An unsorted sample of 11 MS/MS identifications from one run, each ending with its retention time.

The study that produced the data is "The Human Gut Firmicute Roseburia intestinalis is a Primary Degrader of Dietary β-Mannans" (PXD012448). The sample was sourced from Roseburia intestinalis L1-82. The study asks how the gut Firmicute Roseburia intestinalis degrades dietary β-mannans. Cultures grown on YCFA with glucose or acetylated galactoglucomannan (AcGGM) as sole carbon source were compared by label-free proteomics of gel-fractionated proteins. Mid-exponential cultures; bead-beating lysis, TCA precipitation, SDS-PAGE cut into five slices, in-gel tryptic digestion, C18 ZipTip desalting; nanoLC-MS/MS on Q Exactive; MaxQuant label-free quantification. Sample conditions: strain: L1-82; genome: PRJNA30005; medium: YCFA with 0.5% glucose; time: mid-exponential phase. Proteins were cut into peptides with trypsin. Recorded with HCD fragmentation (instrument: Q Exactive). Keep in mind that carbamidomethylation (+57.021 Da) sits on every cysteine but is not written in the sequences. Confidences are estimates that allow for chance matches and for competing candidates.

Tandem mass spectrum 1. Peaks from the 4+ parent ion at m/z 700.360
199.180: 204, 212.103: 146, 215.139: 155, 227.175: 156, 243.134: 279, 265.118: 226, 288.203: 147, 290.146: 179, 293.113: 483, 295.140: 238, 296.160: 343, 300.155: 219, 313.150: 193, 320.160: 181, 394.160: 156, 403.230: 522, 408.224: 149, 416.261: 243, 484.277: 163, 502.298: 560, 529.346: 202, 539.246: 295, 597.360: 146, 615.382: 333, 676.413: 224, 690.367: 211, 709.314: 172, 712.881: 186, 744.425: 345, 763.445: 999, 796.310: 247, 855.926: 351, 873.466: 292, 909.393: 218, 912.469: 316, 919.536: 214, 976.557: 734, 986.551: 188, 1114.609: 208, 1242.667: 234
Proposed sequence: GVYETPGGTILMEAHQQLEELVLDR
Assignment confidence: 99%
Other candidates: none found
Fragment ions:
290.146 y2
403.230 y3
502.298 y4
615.382 y5
744.425 y6
873.466 y7
986.551 y8
1114.609 y9
1242.667 y10
690.367 y11(2+)
855.926 y14(2+)
912.469 y15(2+)
320.160 b3
212.103 internal-PGG
313.150 internal-TPGG
394.160 internal-YET
Recorded at 61.2 min

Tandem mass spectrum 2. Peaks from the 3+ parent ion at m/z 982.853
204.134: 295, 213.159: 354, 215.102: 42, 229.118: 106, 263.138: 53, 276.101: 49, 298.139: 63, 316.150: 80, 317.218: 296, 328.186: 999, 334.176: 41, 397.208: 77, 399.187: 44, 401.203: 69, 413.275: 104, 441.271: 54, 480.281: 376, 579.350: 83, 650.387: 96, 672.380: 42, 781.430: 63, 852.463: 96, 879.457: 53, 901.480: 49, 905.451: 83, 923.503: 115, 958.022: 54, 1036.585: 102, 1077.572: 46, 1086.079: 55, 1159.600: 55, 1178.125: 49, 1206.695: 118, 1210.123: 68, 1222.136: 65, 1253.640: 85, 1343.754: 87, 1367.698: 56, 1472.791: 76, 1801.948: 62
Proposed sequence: IVDLSTM(+15.99)QQIDTIEHGILAAMAVYIGK
Assignment confidence: 99%
Other candidates: none found
Fragment ions:
204.134 y2
317.218 y3
480.281 y4
579.350 y5
650.387 y6
781.430 y7
852.463 y8
923.503 y9
1036.585 y10
1206.695 y12
1343.754 y13
672.380 y13(2+)
1472.791 y14
1801.948 y17
901.480 y17(2+)
958.022 y18(2+)
1086.079 y20(2+)
1159.600 y21(2+)
1210.123 y22(2+)
1253.640 y23(2+)
1367.698 y25(2+)
213.159 b2
328.186 b3
441.271 b4
1077.572 y20-17(2+)
1178.125 y22-64(2+)
413.275 a4
215.102 internal-VD
229.118 internal-DL
263.138 internal-VY
276.101 internal-M(+15.99)Q
298.139 internal-DLS-18
316.150 internal-DLS
334.176 internal-AVY
Recorded at 76.9 min

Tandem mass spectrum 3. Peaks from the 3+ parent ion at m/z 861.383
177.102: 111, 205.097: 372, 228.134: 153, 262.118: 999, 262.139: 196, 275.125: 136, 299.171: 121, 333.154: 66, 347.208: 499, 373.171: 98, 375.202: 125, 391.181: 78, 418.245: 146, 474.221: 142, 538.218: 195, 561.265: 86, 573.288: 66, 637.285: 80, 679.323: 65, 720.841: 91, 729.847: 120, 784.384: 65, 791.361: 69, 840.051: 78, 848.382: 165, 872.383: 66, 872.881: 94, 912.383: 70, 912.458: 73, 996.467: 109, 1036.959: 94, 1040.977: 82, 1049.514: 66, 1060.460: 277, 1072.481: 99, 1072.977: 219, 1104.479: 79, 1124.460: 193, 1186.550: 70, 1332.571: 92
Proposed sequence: FGGLADTIHHHGNTPDGM(+15.99)AVM(+15.99)EDK
Assignment confidence: 99%
Other candidates: none found
Fragment ions:
262.139 y2
391.181 y3
538.218 y4
637.285 y5
912.383 y8
1124.460 y10
1104.479 y20(2+)
205.097 b2
262.118 b3
375.202 b4
561.265 b6
912.458 b9
1049.514 b10
679.323 b13(2+)
729.847 b14(2+)
373.171 y3-18
474.221 y4-64
573.288 y5-64
791.361 y7-64
848.382 y8-64
1060.460 y10-64
1332.571 y13-64
1072.481 y20-64(2+)
720.841 b14-18(2+)
177.102 a2
347.208 a4
840.051 precursor-64(3+)
228.134 internal-GGL
275.125 internal-HH
299.171 internal-GGLA
1072.977 y20-64(2+) 13C
Recorded at 17.1 min

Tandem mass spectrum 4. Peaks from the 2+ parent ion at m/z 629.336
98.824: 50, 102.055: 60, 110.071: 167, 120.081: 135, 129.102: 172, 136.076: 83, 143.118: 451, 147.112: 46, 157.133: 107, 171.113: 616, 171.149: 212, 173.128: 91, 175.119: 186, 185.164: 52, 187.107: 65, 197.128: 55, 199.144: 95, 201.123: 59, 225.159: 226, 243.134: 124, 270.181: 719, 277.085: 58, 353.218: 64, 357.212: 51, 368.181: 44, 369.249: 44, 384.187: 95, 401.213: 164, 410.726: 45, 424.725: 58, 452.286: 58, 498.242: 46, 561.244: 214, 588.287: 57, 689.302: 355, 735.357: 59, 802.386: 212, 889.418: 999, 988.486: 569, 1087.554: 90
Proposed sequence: GLVVSIQCPER
Assignment confidence: 99%
Other candidates: none found
Fragment ions:
175.119 y1
401.213 y3
561.244 y4
689.302 y5
802.386 y6
889.418 y7
988.486 y8
1087.554 y9
171.113 b2
270.181 b3
369.249 b4
384.187 y3-17
143.118 a2
171.149 internal-VV-28
173.128 internal-SI-28
187.107 internal-VS
199.144 internal-VV
201.123 internal-SI
102.055 immonium E
Recorded at 27.4 min

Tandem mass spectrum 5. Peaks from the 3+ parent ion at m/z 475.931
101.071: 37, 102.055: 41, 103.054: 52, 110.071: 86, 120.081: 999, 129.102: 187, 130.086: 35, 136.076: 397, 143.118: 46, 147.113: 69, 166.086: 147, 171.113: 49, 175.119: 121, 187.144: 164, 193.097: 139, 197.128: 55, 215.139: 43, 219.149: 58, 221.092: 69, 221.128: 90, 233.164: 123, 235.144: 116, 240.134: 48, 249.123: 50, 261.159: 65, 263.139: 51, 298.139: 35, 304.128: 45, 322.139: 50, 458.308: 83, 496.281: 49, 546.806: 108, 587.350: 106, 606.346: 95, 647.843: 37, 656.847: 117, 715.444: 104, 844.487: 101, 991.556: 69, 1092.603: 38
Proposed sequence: IGYTFEKEGLLR
Assignment confidence: 99%
Other candidates: none found
Fragment ions:
175.119 y1
458.308 y4
587.350 y5
715.444 y6
844.487 y7
991.556 y8
496.281 y8(2+)
1092.603 y9
546.806 y9(2+)
656.847 y11(2+)
171.113 b2
647.843 y11-18(2+)
143.118 a2
193.097 internal-GY-28
221.092 internal-GY
221.128 internal-TF-28
249.123 internal-TF
304.128 internal-GYT-18
322.139 internal-GYT
102.055 immonium E
120.081 immonium F
136.076 immonium Y
Recorded at 27.9 min

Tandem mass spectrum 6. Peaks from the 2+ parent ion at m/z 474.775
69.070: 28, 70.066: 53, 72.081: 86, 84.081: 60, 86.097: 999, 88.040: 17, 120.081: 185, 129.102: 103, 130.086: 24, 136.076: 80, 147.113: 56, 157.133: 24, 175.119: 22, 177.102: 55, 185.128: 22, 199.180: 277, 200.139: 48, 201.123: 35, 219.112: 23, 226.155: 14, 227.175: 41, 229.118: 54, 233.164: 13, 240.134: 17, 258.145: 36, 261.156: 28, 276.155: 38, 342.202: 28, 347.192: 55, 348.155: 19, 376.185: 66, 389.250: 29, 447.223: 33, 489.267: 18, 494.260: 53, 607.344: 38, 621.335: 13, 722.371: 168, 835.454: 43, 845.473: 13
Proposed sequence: IIDIFAEK
Assignment confidence: 99%
Other candidates: none found
Fragment ions:
147.113 y1
276.155 y2
347.192 y3
494.260 y4
607.344 y5
722.371 y6
835.454 y7
227.175 b2
342.202 b3
129.102 y1-18
130.086 y1-17
258.145 y2-18
199.180 a2
201.123 internal-ID-28
219.112 internal-FA
229.118 internal-ID
348.155 internal-FAE
376.185 internal-DIF
447.223 internal-DIFA
489.267 internal-IDIF
84.081 immonium K-17
86.097 immonium L/I
88.040 immonium D
120.081 immonium F
Recorded at 36.3 min

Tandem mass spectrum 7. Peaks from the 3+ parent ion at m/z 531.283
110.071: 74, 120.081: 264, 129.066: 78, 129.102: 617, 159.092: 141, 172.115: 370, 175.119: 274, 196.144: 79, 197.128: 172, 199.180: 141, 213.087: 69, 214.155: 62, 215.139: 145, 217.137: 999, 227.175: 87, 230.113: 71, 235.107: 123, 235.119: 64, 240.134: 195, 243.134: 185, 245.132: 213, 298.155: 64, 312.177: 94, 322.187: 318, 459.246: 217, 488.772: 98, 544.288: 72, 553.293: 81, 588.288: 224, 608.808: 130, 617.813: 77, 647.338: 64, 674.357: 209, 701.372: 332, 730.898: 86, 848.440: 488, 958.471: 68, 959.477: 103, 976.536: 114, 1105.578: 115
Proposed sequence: MLLEEKFLEFHR
Assignment confidence: 99%
Other candidates: none found
Fragment ions:
175.119 y1
312.177 y2
459.246 y3
588.288 y4
701.372 y5
848.440 y6
976.536 y7
488.772 y7(2+)
1105.578 y8
553.293 y8(2+)
617.813 y9(2+)
674.357 y10(2+)
730.898 y11(2+)
245.132 b2
544.288 y8-18(2+)
608.808 y9-18(2+)
217.137 a2
199.180 internal-LL-28
215.139 internal-LE-28
227.175 internal-LL
243.134 internal-LE
110.071 immonium H
120.081 immonium F
Recorded at 33.9 min

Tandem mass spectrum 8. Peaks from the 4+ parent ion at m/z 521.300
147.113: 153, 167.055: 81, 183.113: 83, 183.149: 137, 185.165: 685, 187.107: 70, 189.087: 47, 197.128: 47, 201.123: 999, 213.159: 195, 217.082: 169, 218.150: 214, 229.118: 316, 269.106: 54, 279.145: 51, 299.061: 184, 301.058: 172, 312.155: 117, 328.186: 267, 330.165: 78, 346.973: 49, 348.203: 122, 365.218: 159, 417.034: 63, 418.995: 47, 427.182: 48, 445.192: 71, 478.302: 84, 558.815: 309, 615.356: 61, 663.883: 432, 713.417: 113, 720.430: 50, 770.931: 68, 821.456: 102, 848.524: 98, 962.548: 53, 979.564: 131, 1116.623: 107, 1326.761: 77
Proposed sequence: VIDLTDVPIHMKEILFAK
Assignment confidence: 99%
Other candidates: none found
Fragment ions:
147.113 y1
218.150 y2
365.218 y3
183.113 y3(2+)
478.302 y4
720.430 y6
848.524 y7
979.564 y8
1116.623 y9
558.815 y9(2+)
615.356 y10(2+)
1326.761 y11
663.883 y11(2+)
713.417 y12(2+)
770.931 y13(2+)
821.456 y14(2+)
213.159 b2
328.186 b3
201.123 y2-17
185.165 a2
189.087 internal-TD-28
197.128 internal-VP
217.082 internal-TD
229.118 internal-ID
269.106 internal-HM
312.155 internal-DVP
330.165 internal-DLT
348.203 internal-PIH
445.192 internal-DLTD
Recorded at 51.1 min

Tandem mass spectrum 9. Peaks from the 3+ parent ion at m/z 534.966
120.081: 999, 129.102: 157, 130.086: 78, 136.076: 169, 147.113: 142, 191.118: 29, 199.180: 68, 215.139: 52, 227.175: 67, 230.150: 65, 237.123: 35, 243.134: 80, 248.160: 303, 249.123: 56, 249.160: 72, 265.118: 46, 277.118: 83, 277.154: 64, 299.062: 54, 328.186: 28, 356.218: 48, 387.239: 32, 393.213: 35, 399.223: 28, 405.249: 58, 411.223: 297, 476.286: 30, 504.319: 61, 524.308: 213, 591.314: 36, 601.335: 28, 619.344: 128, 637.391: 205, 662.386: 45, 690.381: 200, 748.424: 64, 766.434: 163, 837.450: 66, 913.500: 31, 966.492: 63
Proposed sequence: KYLVDAFELLYTK
Assignment confidence: 99%
Other candidates: none found
Fragment ions:
147.113 y1
248.160 y2
411.223 y3
524.308 y4
637.391 y5
766.434 y6
913.500 y7
405.249 b3
504.319 b4
619.344 b5
690.381 b6
837.450 b7
966.492 b8
129.102 y1-18
130.086 y1-17
230.150 y2-18
393.213 y3-18
748.424 y6-18
387.239 b3-18
601.335 b5-18
662.386 a6
199.180 internal-LL-28
215.139 internal-EL-28
227.175 internal-LL
237.123 internal-YT-28
243.134 internal-EL
249.123 internal-FE-28
249.160 internal-YL-28
265.118 internal-YT
277.118 internal-FE
277.154 internal-YL
328.186 internal-LVD
356.218 internal-ELL
399.223 internal-LVDA
120.081 immonium F
136.076 immonium Y
Recorded at 47.0 min

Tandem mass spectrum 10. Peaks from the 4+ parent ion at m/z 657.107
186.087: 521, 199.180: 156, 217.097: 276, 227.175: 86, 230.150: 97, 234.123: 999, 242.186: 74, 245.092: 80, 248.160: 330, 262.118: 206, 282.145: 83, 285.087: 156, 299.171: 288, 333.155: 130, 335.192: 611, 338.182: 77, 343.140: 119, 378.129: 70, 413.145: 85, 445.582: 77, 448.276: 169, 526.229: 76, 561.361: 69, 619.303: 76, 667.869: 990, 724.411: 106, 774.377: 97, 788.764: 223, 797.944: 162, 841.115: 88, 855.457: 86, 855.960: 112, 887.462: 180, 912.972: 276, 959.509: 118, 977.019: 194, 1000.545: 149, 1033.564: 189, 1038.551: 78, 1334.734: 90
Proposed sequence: NFGQILKDDFLPYRDELLISTK
Assignment confidence: 99%
Other candidates: none found
Fragment ions:
248.160 y2
335.192 y3
448.276 y4
561.361 y5
1334.734 y11
667.869 y11(2+)
445.582 y11(3+)
724.411 y12(2+)
797.944 y13(2+)
855.457 y14(2+)
912.972 y15(2+)
977.019 y16(2+)
1033.564 y17(2+)
788.764 y20(3+)
262.118 b2
230.150 y2-18
245.092 b2-17
234.123 a2
186.087 internal-GQ
199.180 internal-IL-28
227.175 internal-IL
242.186 internal-LK
299.171 internal-GQI
333.155 internal-FGQ
378.129 internal-DDF
774.377 internal-PYRDEL
855.960 y14(2+) 13C
Recorded at 49.0 min

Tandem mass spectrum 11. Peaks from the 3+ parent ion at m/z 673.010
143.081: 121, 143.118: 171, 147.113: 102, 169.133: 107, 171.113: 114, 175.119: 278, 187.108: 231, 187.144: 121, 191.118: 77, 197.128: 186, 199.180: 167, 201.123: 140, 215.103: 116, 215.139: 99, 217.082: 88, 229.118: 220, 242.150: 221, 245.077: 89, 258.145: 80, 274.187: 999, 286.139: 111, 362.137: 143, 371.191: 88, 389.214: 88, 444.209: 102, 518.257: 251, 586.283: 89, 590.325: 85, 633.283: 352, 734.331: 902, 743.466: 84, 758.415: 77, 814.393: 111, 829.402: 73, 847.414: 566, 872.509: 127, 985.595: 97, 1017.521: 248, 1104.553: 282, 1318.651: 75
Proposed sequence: AAVESAGIDVSGLLTDEDVR
Assignment confidence: 99%
Other candidates: none found
Fragment ions:
175.119 y1
274.187 y2
389.214 y3
518.257 y4
633.283 y5
734.331 y6
847.414 y7
1017.521 y9
1104.553 y10
1318.651 y12
143.081 b2
242.150 b3
371.191 b4
586.283 b7
814.393 b9
829.402 y7-18
143.118 internal-AV-28
171.113 internal-AV
187.108 internal-VS
187.144 internal-LT-28
197.128 internal-LT-18
201.123 internal-VE-28
215.103 internal-DV
215.139 internal-LT
217.082 internal-ES
229.118 internal-VE
245.077 internal-DE
258.145 internal-SGL
286.139 internal-GID
Recorded at 48.0 min